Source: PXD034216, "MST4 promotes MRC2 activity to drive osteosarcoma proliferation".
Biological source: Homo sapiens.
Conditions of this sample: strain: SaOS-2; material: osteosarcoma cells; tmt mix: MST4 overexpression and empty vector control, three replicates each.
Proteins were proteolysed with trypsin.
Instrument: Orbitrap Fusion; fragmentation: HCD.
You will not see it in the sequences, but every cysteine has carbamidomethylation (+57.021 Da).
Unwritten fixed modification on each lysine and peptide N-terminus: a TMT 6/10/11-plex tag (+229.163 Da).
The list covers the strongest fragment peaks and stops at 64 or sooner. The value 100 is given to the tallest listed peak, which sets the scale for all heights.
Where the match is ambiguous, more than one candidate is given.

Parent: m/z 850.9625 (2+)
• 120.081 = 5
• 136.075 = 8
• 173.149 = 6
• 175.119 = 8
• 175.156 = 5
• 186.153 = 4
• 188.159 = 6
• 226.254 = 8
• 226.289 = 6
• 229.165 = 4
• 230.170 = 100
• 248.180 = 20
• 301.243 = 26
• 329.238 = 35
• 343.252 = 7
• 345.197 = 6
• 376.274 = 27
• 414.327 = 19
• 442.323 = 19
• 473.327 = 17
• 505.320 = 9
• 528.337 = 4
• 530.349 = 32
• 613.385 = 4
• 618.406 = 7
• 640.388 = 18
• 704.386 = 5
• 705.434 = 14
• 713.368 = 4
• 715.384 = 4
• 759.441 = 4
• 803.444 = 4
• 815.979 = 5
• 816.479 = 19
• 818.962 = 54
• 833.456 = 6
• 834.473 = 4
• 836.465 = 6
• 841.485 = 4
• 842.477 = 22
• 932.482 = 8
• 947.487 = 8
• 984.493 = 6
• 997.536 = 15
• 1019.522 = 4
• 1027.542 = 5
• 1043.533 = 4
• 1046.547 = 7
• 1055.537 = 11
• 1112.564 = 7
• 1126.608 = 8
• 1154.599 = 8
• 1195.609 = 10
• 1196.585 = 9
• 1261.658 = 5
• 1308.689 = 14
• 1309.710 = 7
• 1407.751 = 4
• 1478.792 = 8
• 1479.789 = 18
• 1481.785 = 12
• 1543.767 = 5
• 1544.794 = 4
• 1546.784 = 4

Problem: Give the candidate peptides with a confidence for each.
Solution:
- VIM[Oxidation]DYESLEK	confident, 99%

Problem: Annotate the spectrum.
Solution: 136.08 -> Y immonium | 230.17 -> intact tag | 301.24 -> a1 | 329.24 -> b1 | 376.27 -> y1 | 414.33 -> a2 | 442.32 -> b2 | 505.32 -> y2 | 618.41 -> y3 | 640.39 -> b4-CH4SO | 704.39 -> b4 | 705.43 -> y4 | 803.44 -> b5-CH4SO | 818.96 -> p-CH4SO 2+ | 834.47 -> y5 | 997.54 -> y6 | 1019.52 -> b7-CH4SO | 1112.56 -> y7 | 1195.61 -> y8-CH4SO | 1308.69 -> y9-CH4SO